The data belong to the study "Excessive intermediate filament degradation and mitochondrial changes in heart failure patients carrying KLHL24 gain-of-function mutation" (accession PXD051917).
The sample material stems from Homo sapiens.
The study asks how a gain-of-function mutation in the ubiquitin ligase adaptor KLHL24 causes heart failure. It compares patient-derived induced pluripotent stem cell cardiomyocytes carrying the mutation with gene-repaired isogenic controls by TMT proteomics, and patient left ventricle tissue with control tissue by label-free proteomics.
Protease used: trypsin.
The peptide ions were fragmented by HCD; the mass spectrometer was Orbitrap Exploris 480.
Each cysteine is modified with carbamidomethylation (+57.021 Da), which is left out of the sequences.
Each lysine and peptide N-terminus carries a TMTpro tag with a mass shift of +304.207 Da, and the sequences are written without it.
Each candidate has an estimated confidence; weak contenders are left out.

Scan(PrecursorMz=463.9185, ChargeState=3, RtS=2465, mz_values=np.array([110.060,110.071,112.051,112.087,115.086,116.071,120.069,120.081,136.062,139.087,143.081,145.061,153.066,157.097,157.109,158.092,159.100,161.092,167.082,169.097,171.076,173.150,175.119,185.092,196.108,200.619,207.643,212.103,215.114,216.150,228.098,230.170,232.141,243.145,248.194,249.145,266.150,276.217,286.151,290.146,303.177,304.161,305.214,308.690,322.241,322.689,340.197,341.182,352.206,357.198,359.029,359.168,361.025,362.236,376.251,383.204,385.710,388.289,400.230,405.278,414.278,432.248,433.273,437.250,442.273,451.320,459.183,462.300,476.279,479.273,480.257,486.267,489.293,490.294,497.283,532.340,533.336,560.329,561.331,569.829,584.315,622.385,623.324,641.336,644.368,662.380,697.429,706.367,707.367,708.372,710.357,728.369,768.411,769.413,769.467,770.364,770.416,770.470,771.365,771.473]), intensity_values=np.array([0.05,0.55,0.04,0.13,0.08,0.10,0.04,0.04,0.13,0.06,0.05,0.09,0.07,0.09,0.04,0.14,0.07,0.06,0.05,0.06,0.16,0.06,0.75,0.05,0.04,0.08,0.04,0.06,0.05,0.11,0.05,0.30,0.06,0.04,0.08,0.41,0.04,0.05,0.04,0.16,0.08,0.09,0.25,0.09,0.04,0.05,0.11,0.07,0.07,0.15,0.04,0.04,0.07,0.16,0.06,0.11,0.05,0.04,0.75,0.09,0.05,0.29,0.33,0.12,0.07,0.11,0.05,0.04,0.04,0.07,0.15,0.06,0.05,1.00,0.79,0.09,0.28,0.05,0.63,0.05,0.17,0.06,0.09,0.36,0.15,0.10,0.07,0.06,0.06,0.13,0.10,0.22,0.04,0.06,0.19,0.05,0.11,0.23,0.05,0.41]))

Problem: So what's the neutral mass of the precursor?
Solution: Take the m/z, subtract 1.00728, multiply what remains by 3, and you get 1388.734 Da.

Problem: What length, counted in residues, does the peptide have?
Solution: It contains 13 residues.

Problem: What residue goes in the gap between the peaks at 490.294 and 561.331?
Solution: A difference of 71.037 is observed; it matches alanine (A), residue mass 71.037.

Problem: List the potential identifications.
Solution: GAGATSGSPPAGR 0.99

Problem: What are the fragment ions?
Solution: Imm-R-NH3 at 112.087, internal SG at 145.061, internal SP-CO at 157.097, y1-H2O at 157.109, y1-NH3 at 158.092, internal SP-H2O at 167.082, internal PA at 169.097, y1 at 175.119, internal SP at 185.092, y4(2+) at 200.619, y2-NH3 at 215.114, y2 at 232.141, y5(2+) at 249.145, internal PPA at 266.150, y3-NH3 at 286.151, y3 at 303.177, cleaved tag at 305.214, b1 at 362.236, y4-NH3 at 383.204, y4 at 400.230, a2 at 405.278, b2 at 433.273, a3 at 462.300, y5-NH3 at 480.257, b3 at 490.294, y5 at 497.283, a4 at 533.336, b4 at 561.331, y6 at 584.315, y7-H2O at 623.324, y7 at 641.336, b5-H2O at 644.368, b5 at 662.380, y8-H2O at 710.357, y8 at 728.369

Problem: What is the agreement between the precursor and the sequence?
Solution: The calculated value is m/z 463.9184, and the resulting error is +0.3 ppm.